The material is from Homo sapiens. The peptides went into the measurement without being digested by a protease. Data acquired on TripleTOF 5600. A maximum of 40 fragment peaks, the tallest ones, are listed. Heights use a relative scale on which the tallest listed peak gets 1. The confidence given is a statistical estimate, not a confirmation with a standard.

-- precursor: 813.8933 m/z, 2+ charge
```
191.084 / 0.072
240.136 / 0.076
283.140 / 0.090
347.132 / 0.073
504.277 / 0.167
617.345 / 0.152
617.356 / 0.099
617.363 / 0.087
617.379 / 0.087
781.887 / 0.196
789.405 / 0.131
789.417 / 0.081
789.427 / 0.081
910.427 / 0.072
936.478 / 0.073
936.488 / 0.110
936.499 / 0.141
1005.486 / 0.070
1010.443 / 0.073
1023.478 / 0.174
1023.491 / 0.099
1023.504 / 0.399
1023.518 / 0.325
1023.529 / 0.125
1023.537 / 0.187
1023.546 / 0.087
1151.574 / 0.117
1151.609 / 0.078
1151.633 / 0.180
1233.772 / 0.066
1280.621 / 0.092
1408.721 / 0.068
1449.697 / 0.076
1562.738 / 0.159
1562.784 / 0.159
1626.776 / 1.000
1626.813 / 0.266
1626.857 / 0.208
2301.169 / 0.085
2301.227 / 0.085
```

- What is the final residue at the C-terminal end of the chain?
  It is leucine or isoleucine (L/I).

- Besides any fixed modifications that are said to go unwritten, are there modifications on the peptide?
  Yes, list oxidation on M1.

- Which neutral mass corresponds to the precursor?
  1625.772 Da, obtained as 2 × (m/z − 1.00728).

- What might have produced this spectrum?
  M[Oxidation]AQEKSFGDISERL 0.99

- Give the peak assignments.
  191.08: a2; 283.14: b3-CH4SO; 347.13: b3; 504.28: y4; 617.36: y5; 789.41: y7; 936.48: y8; 1005.49: y9-H2O; 1010.44: b9; 1023.50: y9; 1151.61: y10; 1408.72: y12; 1626.78: parent

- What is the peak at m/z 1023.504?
  For m/z 1023.504, the assignment is y9: the last 9 residues (SFGDISERL), charge 1+.

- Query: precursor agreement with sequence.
  Expected m/z 813.8932; deviation +0.1 ppm.

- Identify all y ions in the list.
  y4, y5, y7, y8, y9, y10 and y12.